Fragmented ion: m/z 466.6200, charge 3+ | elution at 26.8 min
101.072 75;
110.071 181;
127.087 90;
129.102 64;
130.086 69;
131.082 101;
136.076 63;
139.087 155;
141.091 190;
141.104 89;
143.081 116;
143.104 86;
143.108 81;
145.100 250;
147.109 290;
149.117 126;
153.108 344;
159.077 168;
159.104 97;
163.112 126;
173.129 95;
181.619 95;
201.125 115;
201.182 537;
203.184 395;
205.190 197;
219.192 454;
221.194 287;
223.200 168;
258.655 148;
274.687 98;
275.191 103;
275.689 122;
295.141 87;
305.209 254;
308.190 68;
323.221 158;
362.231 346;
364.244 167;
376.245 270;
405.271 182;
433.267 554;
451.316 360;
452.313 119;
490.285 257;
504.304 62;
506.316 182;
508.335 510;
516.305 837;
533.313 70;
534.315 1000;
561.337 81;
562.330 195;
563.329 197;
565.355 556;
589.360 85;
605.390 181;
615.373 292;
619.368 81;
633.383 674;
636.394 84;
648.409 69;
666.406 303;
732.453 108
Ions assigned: 451.316 = y1+ +K[+304.2054] | 508.335 = y2+ +G | 565.355 = y3+ +G | 666.406 = y4+ +T | 362.231 = b1+ +[+304.2054]-G | 433.267 = b2+ +A | 534.315 = b3+ +T | 633.383 = b4+ +V | 732.453 = b5+ +V | 516.305 = b3-H2O+ | 615.373 = b4-H2O+ | 405.271 = a2+ | 506.316 = a3+ | 605.390 = a4+ | 131.082 = internal-TG-CO | 159.077 = internal-TG | 305.209 = intact tag
First choice: [+304.2054]-GATVVTGGK[+304.2054]
How sure: firm
PTMs: an iTRAQ 8-plex tag on the N-terminus and an iTRAQ 8-plex tag on K9 | Molecular formula: C47[13C]14H108N16[15N]2O18 | Calculated monoisotopic mass: 1396.8499 Da | Backbone bonds with an ion: 8 of 8 | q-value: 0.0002 | Observed mass: 1396.838 Da

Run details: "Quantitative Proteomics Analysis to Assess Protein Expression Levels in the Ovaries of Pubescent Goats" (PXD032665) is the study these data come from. organism=Capra hircus. Proteins were digested with trypsin. Measurements were performed with Q Exactive HF as the instrument.